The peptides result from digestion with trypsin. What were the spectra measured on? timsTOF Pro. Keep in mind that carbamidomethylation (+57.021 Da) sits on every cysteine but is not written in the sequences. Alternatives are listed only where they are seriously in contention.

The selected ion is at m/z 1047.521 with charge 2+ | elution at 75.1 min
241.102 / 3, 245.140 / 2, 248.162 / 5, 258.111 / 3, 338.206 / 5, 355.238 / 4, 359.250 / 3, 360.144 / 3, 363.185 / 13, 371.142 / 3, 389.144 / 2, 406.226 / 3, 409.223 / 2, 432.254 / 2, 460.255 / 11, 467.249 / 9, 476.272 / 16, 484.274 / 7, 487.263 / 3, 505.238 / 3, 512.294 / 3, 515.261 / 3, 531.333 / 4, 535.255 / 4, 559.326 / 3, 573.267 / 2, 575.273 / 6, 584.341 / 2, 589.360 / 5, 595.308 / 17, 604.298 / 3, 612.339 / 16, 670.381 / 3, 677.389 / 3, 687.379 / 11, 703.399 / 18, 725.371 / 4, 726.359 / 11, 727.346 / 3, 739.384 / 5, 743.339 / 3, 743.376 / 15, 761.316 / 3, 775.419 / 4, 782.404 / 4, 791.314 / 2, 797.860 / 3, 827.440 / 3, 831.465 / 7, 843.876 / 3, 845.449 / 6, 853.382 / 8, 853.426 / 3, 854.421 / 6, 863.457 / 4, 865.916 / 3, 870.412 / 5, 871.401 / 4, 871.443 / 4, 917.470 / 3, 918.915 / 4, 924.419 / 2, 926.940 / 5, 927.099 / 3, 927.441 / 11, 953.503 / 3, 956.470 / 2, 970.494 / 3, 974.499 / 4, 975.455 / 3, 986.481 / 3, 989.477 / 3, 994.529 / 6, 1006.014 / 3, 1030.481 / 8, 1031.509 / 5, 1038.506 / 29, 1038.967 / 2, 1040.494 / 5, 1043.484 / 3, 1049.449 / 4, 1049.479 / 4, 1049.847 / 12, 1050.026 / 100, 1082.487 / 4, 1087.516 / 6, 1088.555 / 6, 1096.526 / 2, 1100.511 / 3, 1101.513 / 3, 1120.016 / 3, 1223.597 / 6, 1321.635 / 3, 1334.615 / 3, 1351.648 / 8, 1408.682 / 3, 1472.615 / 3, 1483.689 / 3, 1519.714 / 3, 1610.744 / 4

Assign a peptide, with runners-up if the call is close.
1. QIIEQMQNDYQNLLDTK (prob. 99%)

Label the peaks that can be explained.
mz,ion
248.162,y2+
363.185,y3+
476.272,y4+
589.360,y5+
703.399,y6+
831.465,y7+
994.529,y8+
1223.597,y10+
1351.648,y11+
1610.744,y13+
870.412,y14++
926.940,y15++
355.238,b3+
484.274,b4+
612.339,b5+
743.376,b6+
871.443,b7+
1100.511,b9+
1334.615,y11-NH3+
974.499,y16-H2O++
338.206,b3-NH3+
467.249,b4-NH3+
595.308,b5-NH3+
725.371,b6-H2O+
726.359,b6-NH3+
853.426,b7-H2O+
854.421,b7-NH3+
1082.487,b9-H2O+
584.341,a5+
1038.506,precursor-H2O++
927.441,y15++ iso1
1101.513,b9+ iso1